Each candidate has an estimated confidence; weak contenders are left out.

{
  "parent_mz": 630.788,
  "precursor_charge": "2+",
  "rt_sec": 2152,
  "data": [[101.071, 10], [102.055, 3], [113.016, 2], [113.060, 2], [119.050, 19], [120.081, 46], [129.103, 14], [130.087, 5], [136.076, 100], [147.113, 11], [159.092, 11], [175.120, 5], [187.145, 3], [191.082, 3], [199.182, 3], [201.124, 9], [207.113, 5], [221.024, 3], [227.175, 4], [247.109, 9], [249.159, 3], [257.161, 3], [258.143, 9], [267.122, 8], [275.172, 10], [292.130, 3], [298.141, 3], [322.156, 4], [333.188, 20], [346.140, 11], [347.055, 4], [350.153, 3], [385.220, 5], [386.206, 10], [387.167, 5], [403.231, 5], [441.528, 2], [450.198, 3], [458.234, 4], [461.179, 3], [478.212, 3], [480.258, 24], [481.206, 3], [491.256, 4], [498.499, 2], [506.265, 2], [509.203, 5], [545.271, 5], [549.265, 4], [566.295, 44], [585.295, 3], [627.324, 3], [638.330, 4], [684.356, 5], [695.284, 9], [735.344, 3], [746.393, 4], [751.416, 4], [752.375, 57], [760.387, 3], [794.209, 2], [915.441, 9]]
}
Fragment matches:
  136.08 imm Y
  752.38 y5
  566.30 y4
  129.10 y1-H2O
  159.09 imm W
  147.11 y1
  346.14 b3
  386.21 y3-NH3
  275.17 y2
  101.07 imm Q
  915.44 y6
  695.28 b5
  258.14 y2-NH3
  247.11 a2
  509.20 b4
  403.23 y3
  385.22 y3-H2O
  130.09 y1-NH3
  322.16 internal YW-CO
  549.27 y4-NH3
  292.13 internal YQ
  481.21 a4
  350.15 internal YW
  257.16 y2-H2O
  735.34 y5-NH3
  478.21 internal WYQ
Top hit: (pyro)-QYAYWYQQK - secure
Backbone bonds with an ion: 6 of 8
Protein match: Immunoglobulin lambda variable 3-25 (IGLV3-25, P01717)
Protein positions: 49-57
Taxon: Homo sapiens
Neutral mass: 1259.561 Da
Stretches of unproven order: Q1-A3

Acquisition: Sample source (organism): Homo sapiens. Proteins were digested with trypsin. The data were collected using HCD fragmentation.